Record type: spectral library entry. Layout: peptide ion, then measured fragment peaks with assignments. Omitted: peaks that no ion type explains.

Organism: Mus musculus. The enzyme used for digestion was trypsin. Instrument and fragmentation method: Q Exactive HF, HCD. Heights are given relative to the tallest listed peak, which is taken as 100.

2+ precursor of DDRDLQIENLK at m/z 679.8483
101.072 : 20.9 (immonium Q)
129.102 : 73.6 (y1-H2O)
130.086 : 57.4 (y1-NH3)
147.113 : 100.0 (y1)
260.196 : 23.7 (y2)
374.239 : 15.4 (y3)
564.821 : 24.1 (y9++)
622.338 : 45.6 (y10++)
671.340 : 27.6 (parent-NH3++)
743.328 : 45.6 (b6)
838.409 : 23.0 (b7-H2O)
856.419 : 23.8 (b7)
985.459 : 37.8 (b8)
1099.501 : 46.1 (b9)
Certainty: 99%

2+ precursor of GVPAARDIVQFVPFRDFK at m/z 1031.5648
101.071 : 5.5 (immonium Q)
120.081 : 12.6 (immonium F)
129.103 : 15.5 (a2)
130.086 : 6.7 (y1-NH3)
147.113 : 18.9 (y1)
294.182 : 5.7 (y2)
667.353 : 21.5 (b7)
792.407 : 16.9 (y6-NH3)
809.434 : 18.1 (y6)
827.462 : 20.3 (b15++)
884.976 : 98.4 (b16++)
945.004 : 20.1 (y16-NH3++)
953.520 : 13.0 (y16++)
1022.559 : 52.9 (parent-H2O++)
1023.054 : 100.0 (parent-NH3++)
1055.580 : 7.1 (y8)
1183.624 : 9.0 (y9)
1253.713 : 27.2 (b12)
1395.785 : 17.1 (y11)
1510.784 : 6.5 (y12)
Certainty: 99%

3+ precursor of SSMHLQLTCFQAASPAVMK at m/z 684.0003
101.071 : 21.5 (immonium Q)
104.053 : 7.1 (immonium M)
110.072 : 25.4 (immonium H)
120.081 : 100.0 (immonium F)
129.102 : 27.1 (y1-H2O)
130.086 : 14.6 (y1-NH3)
147.113 : 30.7 (y1)
169.098 : 8.6 (internal PA)
197.129 : 6.6 (internal LT-H2O)
215.139 : 6.1 (internal LT)
223.089 : 13.0 (internal CF-CO)
251.086 : 7.8 (internal CF)
256.130 : 7.0 (internal ASP)
268.165 : 11.2 (internal PAV)
276.135 : 14.1 (internal FQ)
278.153 : 17.8 (y2)
355.197 : 6.1 (internal SPAV)
377.221 : 8.3 (y3)
442.739 : 7.0 (y9-H2O++)
443.173 : 9.7 (b4)
492.225 : 12.2 (b9-H2O++)
545.311 : 30.7 (y5)
556.255 : 12.3 (b5)
632.342 : 30.7 (y6)
703.378 : 44.7 (y7)
774.417 : 49.6 (y8)
797.397 : 22.3 (b7)
880.426 : 13.1 (b8-H2O)
885.442 : 13.1 (y9-NH3)
898.440 : 11.9 (b8)
902.475 : 10.5 (y9)
983.449 : 16.2 (b9-H2O)
1001.455 : 17.0 (b9)
1148.513 : 10.3 (b10)
Certainty: 99%

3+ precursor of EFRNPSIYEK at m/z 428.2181
120.081 : 11.7 (immonium F)
129.102 : 19.1 (y1-H2O)
130.086 : 13.2 (y1-NH3)
136.076 : 100.0 (immonium Y)
147.113 : 20.7 (y1)
258.146 : 8.3 (y2-H2O)
276.156 : 7.0 (y2)
368.697 : 3.6 (y6++)
415.211 : 3.7 (b3-H2O)
439.213 : 11.6 (y3)
529.251 : 22.6 (b4-H2O)
547.261 : 4.5 (b4)
552.305 : 7.7 (y4)
639.335 : 4.8 (y5)
Certainty: 99%

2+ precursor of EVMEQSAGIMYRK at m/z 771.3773
102.055 : 8.1 (a1)
104.053 : 31.4 (immonium M)
129.103 : 17.1 (y1-H2O)
130.086 : 6.1 (y1-NH3)
147.112 : 16.1 (y1)
201.124 : 68.3 (a2)
211.107 : 10.5 (b2-H2O)
229.118 : 65.7 (b2)
233.095 : 10.2 (internal ME-CO)
240.097 : 9.3 (internal EQ-H2O)
258.109 : 6.0 (internal EQ)
261.090 : 44.8 (internal ME)
303.213 : 11.6 (y2)
342.147 : 22.4 (b3-H2O)
360.158 : 16.9 (b3)
389.148 : 11.9 (internal MEQ)
466.276 : 13.4 (y3)
471.191 : 9.5 (b4-H2O)
489.202 : 7.7 (b4)
518.764 : 13.7 (y9-NH3++)
527.280 : 9.9 (y9++)
582.794 : 9.5 (y10-H2O++)
591.797 : 12.8 (y10++)
597.317 : 34.8 (y4)
648.804 : 6.6 (y11-NH3++)
657.318 : 37.3 (y11++)
762.371 : 33.1 (parent-H2O++)
767.423 : 60.3 (y6)
838.459 : 48.5 (y7)
925.487 : 100.0 (y8)
1035.532 : 5.9 (y9-H2O)
1036.514 : 13.4 (y9-NH3)
1053.549 : 58.8 (y9)
1164.581 : 7.0 (y10-H2O)
1165.567 : 7.7 (y10-NH3)
1182.592 : 50.7 (y10)
1313.634 : 30.4 (y11)
Certainty: 99%

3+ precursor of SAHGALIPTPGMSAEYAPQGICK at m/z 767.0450
101.071 : 27.5 (immonium Q)
102.055 : 20.5 (immonium E)
104.053 : 17.7 (immonium M)
110.072 : 29.6 (immonium H)
129.102 : 83.0 (y1-H2O)
130.086 : 29.1 (y1-NH3)
136.076 : 92.6 (immonium Y)
147.113 : 45.5 (y1)
250.122 : 24.3 (y2)
424.193 : 24.2 (b5)
537.278 : 55.9 (b6)
632.344 : 14.2 (b7-H2O)
645.338 : 83.4 (y6)
650.359 : 100.0 (b7)
716.374 : 39.7 (y7)
726.340 : 18.3 (y14++)
830.443 : 19.4 (b9-H2O)
879.442 : 36.6 (y8)
1008.489 : 32.6 (y9)
1079.520 : 24.3 (y10)
1166.558 : 15.2 (y11)
Certainty: 99%